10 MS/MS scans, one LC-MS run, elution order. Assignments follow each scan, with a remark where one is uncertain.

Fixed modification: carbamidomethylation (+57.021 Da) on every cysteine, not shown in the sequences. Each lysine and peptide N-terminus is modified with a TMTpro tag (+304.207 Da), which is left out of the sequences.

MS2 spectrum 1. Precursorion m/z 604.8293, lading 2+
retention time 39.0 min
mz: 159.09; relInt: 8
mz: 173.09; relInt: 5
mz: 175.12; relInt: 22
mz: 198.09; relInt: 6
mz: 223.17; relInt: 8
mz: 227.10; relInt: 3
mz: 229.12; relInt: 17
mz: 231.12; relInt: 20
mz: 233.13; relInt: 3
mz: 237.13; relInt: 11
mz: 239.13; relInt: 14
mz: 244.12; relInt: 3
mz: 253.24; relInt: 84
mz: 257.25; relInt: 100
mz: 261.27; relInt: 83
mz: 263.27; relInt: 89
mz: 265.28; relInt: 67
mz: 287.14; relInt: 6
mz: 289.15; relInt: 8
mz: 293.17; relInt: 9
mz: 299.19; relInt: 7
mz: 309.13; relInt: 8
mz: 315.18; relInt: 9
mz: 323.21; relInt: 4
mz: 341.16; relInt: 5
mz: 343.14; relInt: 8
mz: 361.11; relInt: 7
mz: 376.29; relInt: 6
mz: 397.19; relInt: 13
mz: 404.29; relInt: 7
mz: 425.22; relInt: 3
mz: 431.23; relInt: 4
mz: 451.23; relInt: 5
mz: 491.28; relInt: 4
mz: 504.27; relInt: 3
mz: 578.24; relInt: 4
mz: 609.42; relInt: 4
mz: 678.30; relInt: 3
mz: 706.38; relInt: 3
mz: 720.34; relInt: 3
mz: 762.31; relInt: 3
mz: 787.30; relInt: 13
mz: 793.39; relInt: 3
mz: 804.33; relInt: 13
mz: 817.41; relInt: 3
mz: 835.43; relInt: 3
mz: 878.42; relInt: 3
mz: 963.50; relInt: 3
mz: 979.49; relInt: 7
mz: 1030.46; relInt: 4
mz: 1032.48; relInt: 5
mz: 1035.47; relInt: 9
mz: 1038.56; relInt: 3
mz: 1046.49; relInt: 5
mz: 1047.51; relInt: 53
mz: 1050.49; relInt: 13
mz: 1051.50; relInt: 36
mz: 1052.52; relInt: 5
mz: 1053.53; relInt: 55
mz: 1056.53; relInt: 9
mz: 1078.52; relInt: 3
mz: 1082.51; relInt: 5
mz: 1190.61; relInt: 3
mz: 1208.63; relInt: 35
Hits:
1. SNELSQAR, probability 40%
What each peak is:
m/z 175.12: y(1)
m/z 963.50: b(6)
m/z 817.41: y(7)
m/z 835.43: b(5)

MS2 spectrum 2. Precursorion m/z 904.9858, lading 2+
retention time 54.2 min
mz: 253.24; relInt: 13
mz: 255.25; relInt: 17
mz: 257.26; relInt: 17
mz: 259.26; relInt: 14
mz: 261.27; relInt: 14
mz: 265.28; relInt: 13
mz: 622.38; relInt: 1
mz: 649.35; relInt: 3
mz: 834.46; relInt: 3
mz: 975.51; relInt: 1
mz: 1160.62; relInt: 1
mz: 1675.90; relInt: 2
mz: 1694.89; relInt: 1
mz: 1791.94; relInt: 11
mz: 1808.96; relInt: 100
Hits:
1. DTQPASAPDGKN, probability 90%
Molecular formula: C64[13C]14H127N17[15N]4O27 | Peptide ends: one end was not made by the enzyme
What each peak is:
m/z 1808.96: precursor
m/z 834.46: y(5)
m/z 649.35: b(3)
m/z 622.38: y(3)
m/z 1160.62: y(9)
m/z 975.51: b(7)

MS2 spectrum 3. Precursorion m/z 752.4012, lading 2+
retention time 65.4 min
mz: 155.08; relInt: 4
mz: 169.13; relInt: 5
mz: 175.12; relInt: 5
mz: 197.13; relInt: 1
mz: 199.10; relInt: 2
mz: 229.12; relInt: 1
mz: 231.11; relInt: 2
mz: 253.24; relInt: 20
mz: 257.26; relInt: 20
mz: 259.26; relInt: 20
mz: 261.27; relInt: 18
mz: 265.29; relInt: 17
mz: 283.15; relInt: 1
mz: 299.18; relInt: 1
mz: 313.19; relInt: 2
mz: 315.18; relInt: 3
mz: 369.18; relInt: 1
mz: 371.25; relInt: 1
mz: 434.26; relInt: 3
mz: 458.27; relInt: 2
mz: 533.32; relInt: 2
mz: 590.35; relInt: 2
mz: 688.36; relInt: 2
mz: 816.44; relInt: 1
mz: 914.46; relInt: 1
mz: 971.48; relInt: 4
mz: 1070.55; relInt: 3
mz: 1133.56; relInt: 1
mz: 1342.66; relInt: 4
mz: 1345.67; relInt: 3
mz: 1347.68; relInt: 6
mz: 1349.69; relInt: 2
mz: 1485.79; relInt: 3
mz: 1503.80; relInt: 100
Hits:
1. EVGPETESPVR, probability 90%
Molecular formula: C58[13C]7H107N15[15N]2O23 | Peptide ends: one end was not made by the enzyme
What each peak is:
m/z 1503.80: precursor
m/z 175.12: y(1)
m/z 971.48: y(9)
m/z 434.26: b(1)
m/z 1070.55: y(10)
m/z 458.27: y(4)
m/z 688.36: y(6)
m/z 590.35: b(3)
m/z 533.32: b(2)
m/z 914.46: y(8)
m/z 1133.56: b(8)
m/z 816.44: b(5)

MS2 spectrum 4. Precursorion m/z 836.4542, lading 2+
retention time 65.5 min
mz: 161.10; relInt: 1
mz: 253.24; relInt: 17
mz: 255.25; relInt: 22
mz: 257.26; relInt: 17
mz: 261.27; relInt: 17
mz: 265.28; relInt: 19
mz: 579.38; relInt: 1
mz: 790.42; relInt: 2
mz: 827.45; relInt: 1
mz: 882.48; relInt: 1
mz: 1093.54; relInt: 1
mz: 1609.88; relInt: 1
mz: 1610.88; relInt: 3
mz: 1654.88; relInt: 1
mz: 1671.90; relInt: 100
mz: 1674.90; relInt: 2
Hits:
1. QELDSTDGAK, probability 60%
What each peak is:
m/z 1671.90: precursor
m/z 790.42: b(4)
m/z 579.38: y(3)
m/z 882.48: y(6)
m/z 1093.54: b(7)
m/z 827.45: precursor-H2O++

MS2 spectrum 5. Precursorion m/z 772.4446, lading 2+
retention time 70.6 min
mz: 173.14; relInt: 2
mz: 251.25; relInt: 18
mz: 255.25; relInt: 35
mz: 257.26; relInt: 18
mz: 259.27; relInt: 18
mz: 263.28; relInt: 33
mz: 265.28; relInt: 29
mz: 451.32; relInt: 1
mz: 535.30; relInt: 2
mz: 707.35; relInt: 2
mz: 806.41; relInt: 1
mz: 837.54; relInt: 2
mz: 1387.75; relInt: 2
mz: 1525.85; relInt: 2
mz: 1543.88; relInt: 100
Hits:
1. TEGDVTSVK, probability 90%
Molecular formula: C54[13C]14H116N12[15N]4O23 | Peptide ends: one end was not made by the enzyme
What each peak is:
m/z 1543.88: precursor
m/z 837.54: y(5)
m/z 707.35: b(4)
m/z 535.30: b(2)
m/z 451.32: y(1)
m/z 806.41: b(5)

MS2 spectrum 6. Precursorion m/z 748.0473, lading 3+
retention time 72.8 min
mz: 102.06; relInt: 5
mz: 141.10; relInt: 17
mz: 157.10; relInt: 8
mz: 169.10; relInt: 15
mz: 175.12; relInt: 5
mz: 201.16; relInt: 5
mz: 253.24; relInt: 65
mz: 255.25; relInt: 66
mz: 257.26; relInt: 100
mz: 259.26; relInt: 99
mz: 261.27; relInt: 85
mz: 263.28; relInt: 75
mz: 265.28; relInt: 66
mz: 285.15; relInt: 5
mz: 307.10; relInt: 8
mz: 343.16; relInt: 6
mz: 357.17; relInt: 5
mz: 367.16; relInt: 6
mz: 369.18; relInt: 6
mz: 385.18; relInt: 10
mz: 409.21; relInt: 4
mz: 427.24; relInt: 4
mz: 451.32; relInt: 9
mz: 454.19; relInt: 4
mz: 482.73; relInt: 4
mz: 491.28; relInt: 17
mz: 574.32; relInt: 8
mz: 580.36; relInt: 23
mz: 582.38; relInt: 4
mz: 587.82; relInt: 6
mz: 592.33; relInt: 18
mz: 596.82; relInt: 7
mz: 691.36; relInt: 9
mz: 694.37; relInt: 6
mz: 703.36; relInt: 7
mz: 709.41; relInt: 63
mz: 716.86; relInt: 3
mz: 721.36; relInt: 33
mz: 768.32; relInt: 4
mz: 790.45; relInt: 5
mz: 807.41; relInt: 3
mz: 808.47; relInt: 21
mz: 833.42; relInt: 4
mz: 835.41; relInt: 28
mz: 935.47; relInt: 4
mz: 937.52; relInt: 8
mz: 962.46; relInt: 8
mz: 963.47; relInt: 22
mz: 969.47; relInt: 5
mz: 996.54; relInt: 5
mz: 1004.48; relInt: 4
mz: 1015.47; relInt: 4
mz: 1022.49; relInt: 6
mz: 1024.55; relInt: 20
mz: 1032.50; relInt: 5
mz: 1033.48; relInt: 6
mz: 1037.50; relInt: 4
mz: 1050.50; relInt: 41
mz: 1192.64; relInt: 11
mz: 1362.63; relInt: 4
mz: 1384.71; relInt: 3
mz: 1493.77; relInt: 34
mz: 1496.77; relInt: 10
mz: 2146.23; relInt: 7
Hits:
1. GETENQSPASEVEEK, probability 99%
Molecular formula: C81[13C]14H154N20[15N]4O37 | Peptide ends: one end was not made by the enzyme
What each peak is:
m/z 709.41: y(3)
m/z 1050.50: b(7)
m/z 721.36: b(4)
m/z 835.41: b(5)
m/z 580.36: y(2)
m/z 963.47: b(6)
m/z 808.47: y(4)
m/z 1024.55: y(6)
m/z 592.33: b(3)
m/z 491.28: b(2)
m/z 1192.64: y(8)
m/z 451.32: y(1)
m/z 937.52: y(5)
m/z 574.32: b(3)-H2O
m/z 596.82: y(8)++
m/z 703.36: b(4)-H2O
m/z 587.82: y(8)-H2O++
m/z 343.16: SPAS internal
m/z 1033.48: b(7)-NH3
m/z 790.45: y(4)-H2O
m/z 1032.50: b(7)-H2O
m/z 102.06: immonium E
m/z 807.41: a(5)

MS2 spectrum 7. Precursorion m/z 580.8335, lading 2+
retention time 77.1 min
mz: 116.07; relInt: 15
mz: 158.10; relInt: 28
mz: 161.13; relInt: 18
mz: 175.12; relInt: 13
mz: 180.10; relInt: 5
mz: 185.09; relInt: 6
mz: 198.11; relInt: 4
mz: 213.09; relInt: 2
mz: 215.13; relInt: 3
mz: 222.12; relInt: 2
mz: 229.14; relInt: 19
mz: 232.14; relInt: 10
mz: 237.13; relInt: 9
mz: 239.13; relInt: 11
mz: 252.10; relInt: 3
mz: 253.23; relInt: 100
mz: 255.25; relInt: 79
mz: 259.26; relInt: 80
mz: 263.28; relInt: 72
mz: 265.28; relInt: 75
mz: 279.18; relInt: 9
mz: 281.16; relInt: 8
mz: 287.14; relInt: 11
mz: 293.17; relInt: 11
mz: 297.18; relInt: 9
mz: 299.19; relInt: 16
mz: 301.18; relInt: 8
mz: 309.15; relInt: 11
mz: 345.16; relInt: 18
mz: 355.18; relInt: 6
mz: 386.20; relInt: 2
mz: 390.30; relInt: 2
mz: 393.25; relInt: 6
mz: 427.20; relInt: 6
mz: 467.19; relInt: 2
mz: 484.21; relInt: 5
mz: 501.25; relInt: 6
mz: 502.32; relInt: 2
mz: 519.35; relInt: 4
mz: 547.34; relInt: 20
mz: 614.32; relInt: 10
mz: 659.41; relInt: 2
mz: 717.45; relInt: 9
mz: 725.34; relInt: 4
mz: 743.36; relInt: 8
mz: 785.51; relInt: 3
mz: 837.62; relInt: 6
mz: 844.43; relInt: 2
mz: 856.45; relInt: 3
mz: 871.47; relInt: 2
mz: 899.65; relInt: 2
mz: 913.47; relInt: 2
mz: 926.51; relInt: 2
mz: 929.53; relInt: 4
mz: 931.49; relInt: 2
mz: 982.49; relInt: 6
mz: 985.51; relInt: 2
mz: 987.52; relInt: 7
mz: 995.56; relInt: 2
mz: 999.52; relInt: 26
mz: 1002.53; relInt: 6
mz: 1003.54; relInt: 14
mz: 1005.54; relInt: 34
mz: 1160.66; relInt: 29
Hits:
1. IEIGPDGR, probability 85%
Molecular formula: C44[13C]7H86N12[15N]2O16 | Peptide ends: one end was not made by the enzyme
What each peak is:
m/z 1160.66: precursor
m/z 547.34: b(2)
m/z 175.12: y(1)
m/z 614.32: y(6)
m/z 232.14: y(2)
m/z 717.45: b(4)
m/z 743.36: y(7)
m/z 427.20: y(4)-NH3
m/z 501.25: y(5)
m/z 484.21: y(5)-NH3
m/z 519.35: a(2)
m/z 929.53: b(6)
m/z 390.30: a(1)

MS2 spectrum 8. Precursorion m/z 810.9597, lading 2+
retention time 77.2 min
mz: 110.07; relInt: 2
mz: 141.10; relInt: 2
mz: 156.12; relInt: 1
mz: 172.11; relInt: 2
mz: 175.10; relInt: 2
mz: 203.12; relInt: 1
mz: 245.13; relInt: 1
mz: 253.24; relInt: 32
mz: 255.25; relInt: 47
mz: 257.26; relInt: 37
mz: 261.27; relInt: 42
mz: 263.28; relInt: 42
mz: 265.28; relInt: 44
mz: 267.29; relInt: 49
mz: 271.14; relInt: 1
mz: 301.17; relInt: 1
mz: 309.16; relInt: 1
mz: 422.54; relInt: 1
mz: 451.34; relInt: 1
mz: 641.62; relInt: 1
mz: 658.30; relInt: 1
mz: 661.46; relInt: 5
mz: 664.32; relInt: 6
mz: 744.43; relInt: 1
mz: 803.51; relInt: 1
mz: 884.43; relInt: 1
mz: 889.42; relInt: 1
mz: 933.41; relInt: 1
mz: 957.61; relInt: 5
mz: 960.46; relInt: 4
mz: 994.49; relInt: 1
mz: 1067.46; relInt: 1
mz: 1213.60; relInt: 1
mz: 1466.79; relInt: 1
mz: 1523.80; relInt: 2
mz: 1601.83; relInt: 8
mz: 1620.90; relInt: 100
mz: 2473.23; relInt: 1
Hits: unknown

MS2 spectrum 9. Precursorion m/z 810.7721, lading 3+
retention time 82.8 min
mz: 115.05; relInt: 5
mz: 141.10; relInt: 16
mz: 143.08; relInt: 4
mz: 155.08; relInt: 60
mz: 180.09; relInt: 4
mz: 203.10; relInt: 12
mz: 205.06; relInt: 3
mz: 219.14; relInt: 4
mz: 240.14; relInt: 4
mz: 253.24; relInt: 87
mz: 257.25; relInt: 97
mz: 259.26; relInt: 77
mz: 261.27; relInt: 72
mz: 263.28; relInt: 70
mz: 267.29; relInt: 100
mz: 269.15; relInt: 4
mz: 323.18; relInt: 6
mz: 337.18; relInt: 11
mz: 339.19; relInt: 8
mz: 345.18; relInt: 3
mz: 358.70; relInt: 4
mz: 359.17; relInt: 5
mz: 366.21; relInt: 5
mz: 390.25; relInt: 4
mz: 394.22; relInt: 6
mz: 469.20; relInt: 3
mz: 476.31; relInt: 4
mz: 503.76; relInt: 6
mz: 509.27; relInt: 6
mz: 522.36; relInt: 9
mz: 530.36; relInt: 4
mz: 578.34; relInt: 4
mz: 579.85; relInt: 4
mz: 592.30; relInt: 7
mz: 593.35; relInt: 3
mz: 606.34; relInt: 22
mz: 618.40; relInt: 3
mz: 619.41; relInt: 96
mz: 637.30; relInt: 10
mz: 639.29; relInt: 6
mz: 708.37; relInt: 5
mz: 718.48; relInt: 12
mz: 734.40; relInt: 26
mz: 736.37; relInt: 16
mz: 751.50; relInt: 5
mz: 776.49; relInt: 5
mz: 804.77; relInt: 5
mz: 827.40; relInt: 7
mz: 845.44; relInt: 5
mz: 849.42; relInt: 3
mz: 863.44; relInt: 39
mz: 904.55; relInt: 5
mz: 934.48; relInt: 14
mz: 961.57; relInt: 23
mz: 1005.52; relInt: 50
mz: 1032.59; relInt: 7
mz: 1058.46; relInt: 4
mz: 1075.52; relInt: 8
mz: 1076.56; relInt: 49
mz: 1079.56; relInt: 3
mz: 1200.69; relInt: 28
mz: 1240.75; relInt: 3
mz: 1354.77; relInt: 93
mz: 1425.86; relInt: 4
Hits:
1. AATEQEAAAPGPAAGGEVPK, probability 35%
What each peak is:
m/z 1354.77: y(12)
m/z 1005.52: b(7)
m/z 1076.56: b(8)
m/z 961.57: y(7)
m/z 934.48: b(6)
m/z 776.49: y(4)
m/z 804.77: precursor-H2O+++
m/z 530.36: y(2)-H2O

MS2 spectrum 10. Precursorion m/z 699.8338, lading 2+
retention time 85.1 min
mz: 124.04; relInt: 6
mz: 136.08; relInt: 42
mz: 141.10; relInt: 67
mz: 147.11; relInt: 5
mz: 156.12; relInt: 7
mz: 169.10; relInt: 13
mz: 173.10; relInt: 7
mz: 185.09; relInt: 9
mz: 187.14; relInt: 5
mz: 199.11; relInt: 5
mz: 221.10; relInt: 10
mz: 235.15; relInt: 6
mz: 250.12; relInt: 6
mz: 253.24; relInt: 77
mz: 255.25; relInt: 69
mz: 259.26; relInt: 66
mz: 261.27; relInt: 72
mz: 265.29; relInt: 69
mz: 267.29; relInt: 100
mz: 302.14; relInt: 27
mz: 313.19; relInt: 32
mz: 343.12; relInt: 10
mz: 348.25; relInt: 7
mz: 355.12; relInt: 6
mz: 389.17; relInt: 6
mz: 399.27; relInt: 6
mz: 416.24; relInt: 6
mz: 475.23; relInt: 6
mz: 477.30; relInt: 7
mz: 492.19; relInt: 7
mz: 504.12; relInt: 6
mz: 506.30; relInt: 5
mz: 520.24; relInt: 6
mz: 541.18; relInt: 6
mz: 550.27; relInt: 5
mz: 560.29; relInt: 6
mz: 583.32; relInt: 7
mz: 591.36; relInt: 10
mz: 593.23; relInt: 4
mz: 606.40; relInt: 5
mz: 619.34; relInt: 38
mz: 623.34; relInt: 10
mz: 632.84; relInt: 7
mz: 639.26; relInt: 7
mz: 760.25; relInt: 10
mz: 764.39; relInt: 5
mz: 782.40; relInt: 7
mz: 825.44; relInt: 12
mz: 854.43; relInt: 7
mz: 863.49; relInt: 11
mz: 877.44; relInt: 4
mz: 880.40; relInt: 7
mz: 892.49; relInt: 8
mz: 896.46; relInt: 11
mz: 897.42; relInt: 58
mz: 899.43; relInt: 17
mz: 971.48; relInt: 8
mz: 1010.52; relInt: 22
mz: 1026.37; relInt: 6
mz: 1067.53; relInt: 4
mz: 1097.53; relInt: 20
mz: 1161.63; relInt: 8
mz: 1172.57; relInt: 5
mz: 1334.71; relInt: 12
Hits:
1. AENYDISPAD, probability 95%
Molecular formula: C54[13C]7H92N12[15N]2O23 | Peptide ends: one end was not made by the enzyme
What each peak is:
m/z 897.42: b(5)
m/z 136.08: immonium Y
m/z 619.34: b(3)
m/z 302.14: y(3)
m/z 1010.52: b(6)
m/z 1097.53: b(7)
m/z 477.30: a(2)
m/z 880.40: b(5)-NH3
m/z 348.25: a(1)
m/z 782.40: b(4)
m/z 389.17: y(4)
m/z 764.39: b(4)-H2O

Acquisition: Source organism: Cricetulus griseus. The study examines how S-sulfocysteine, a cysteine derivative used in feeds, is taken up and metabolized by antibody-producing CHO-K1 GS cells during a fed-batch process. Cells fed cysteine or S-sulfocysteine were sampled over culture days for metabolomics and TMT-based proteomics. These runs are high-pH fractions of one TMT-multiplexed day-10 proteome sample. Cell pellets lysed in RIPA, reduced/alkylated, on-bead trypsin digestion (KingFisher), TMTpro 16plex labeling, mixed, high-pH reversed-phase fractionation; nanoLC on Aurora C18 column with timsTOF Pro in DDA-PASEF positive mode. The protein sample was treated with trypsin for digestion. The measurements were made on timsTOF Pro.